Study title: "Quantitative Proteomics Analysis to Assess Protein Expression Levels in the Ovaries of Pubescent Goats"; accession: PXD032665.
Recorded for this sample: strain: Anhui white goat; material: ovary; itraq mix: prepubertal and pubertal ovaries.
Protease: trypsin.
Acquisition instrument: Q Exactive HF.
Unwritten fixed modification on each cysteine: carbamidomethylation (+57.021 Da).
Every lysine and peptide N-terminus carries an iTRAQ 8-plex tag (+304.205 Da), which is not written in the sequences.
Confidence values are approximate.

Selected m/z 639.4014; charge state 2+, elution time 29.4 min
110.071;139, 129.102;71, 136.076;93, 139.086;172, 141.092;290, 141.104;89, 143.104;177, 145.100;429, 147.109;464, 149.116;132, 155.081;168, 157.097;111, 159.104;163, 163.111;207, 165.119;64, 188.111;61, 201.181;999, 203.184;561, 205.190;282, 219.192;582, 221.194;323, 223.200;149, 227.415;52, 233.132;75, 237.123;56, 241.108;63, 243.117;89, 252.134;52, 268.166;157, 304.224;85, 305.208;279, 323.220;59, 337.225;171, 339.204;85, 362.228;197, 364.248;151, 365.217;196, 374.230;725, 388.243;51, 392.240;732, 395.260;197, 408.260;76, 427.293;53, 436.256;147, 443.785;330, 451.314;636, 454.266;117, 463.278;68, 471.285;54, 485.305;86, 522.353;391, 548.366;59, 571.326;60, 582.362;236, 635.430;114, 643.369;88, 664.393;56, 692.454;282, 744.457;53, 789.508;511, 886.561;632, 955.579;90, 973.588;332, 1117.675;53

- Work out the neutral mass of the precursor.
  The expression (m/z − 1.00728) × 2 evaluates to 1276.788 Da.

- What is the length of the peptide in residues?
  The peptide has 7 residues.

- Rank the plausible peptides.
  SPPGLAK - very high

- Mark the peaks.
  252.13 = internal-PPG; 268.17 = internal-PGL; 305.21 = cleaved tag; 364.25 = a1; 365.22 = internal-PPGL; 392.24 = b1; 395.26 = y5^2+; 436.26 = internal-PPGLA; 443.79 = y6^2+; 451.31 = y1; 471.29 = b2-H2O; 522.35 = y2; 635.43 = y3; 643.37 = b4; 692.45 = y4; 789.51 = y5; 886.56 = y6

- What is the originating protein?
  Tensin 1 (TNS1, A0A452EMM8), residues 980 to 986; it is shared, with other genes numbering 6.

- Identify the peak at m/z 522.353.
  The peak at m/z 522.353 comes from y2, that is, the last 2 residues (AK), charge 1+.

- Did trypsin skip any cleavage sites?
  It has none.